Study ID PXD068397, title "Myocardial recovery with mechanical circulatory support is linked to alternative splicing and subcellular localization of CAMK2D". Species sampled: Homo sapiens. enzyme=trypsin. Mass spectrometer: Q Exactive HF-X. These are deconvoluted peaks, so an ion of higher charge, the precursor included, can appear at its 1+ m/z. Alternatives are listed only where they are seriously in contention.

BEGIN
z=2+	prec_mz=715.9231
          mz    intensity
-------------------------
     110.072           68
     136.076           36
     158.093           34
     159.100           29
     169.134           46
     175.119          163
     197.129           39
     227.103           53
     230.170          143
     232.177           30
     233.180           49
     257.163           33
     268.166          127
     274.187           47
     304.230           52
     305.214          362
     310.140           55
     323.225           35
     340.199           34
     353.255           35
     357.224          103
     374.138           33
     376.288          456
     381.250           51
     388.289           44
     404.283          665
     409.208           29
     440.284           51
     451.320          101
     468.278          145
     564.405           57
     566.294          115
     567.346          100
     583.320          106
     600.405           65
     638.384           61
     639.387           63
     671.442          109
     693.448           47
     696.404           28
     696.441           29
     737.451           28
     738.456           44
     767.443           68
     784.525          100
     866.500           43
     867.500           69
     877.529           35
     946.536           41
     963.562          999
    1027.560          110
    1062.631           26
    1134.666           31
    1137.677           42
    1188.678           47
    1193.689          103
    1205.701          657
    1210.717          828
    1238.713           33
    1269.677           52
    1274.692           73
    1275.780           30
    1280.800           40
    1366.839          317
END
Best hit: [+304.2071]-VPVALPEM[+15.9949]VR (confident)
Error: +2.0 ppm | Bonds covered: 6 of 9 | From protein: Spermatogenesis-associated protein 20 (SPATA20, Q8TB22) | Protein positions: 683-692 | Species: Homo sapiens | Neutral mass: 1429.832 Da
Fragment ions: {"y1-NH3": 158.093, "y1": 175.119, "y2-NH3": 257.163, "internal-PVA": 268.166, "y2": 274.187, "intact tag": 305.214, "y3-CH4SO": 357.224, "internal-PEM[+15.9949]": 374.138, "a1": 376.288, "internal-PVAL": 381.250, "b1": 404.283, "y5-CH4SO": 583.320, "b3": 600.405, "b4": 671.442, "y6-CH4SO": 696.404, "y7-CH4SO": 767.443, "b5": 784.525, "y9-CH4SO": 963.562, "y9": 1027.560, "b9-H2O": 1238.713}